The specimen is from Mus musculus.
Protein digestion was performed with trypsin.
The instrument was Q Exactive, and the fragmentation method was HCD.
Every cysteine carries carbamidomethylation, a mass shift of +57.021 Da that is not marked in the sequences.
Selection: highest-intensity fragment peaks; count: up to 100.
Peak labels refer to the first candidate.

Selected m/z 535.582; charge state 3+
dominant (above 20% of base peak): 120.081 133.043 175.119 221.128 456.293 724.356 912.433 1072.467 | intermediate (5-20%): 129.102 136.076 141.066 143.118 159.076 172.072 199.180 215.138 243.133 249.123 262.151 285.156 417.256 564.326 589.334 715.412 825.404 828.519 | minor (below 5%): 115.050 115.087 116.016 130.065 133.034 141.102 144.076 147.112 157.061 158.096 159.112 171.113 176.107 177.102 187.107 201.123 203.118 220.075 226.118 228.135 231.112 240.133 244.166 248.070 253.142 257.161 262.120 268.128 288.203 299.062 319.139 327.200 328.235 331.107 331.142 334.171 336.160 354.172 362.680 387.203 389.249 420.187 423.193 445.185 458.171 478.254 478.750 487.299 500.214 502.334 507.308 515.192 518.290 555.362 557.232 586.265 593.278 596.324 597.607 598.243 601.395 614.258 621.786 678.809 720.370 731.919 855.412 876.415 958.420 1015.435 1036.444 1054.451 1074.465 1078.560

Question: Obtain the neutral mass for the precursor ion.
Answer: 1603.724 Da, i.e. (m/z − 1.00728) × 3.

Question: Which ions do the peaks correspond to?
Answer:
175.119  y1 +R
417.256  y2 +K(+114.04)
564.326  y3 +F
724.356  y4 +C
362.680  y4²⁺
825.404  y5 +T
912.433  y6 +S
1072.467  y7 +C
593.278  y8²⁺ +I
621.786  y9²⁺ +G
678.809  y10²⁺ +N
249.123  b2 +TF
420.187  b4 +NG
354.172  y4-NH3²⁺
1054.451  y7-H2O
231.112  b2-H2O
221.128  a2
143.118  GI-CO internal
144.076  NG-CO internal
171.113  GI internal
172.072  NG internal
220.075  CS-CO internal
248.070  CS internal
262.120  FN internal
285.156  NGI internal
319.139  FNG internal
331.142  GIC internal
445.185  NGIC internal
120.081  imm. F
133.043  imm. C(cam)

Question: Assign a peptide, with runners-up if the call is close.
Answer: TFNGICSTCFK(+114.04)R
ID confidence: firm

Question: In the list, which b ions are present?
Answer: b2 and b4.